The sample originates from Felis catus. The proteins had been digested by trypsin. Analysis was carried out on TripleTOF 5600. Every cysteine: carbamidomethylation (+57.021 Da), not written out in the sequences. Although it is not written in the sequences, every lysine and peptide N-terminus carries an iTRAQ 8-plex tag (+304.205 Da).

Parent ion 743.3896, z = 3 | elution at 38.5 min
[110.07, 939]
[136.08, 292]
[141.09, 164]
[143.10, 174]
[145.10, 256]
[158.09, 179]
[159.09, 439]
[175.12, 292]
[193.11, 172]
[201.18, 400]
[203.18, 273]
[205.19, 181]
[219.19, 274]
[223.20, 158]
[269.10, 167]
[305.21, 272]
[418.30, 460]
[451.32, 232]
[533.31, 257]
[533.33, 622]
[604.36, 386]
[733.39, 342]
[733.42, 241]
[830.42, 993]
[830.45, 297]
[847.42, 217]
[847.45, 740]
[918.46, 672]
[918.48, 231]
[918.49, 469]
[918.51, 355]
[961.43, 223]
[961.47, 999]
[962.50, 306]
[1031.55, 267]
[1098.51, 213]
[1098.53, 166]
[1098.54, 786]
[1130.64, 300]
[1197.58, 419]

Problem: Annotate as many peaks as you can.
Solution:
ion	m/z
y1 +R	175.12
y8	830.42
y9 +M	961.47
y10 +H	1098.53
y11 +V	1197.58
b1 +L	418.30
b2 +D	533.33
b3 +A	604.36
b4 +E	733.39
b5 +N	847.45
b6 +A	918.48
b7 +I	1031.55
b8 +V	1130.64
y1-NH3	158.09
internal HM	269.10
imm. H	110.07
imm. W	159.09
intact tag	305.21

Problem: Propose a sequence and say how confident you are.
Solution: LDAENAIVHMGGQWLGGR
Confidence in the match: very strong, 99%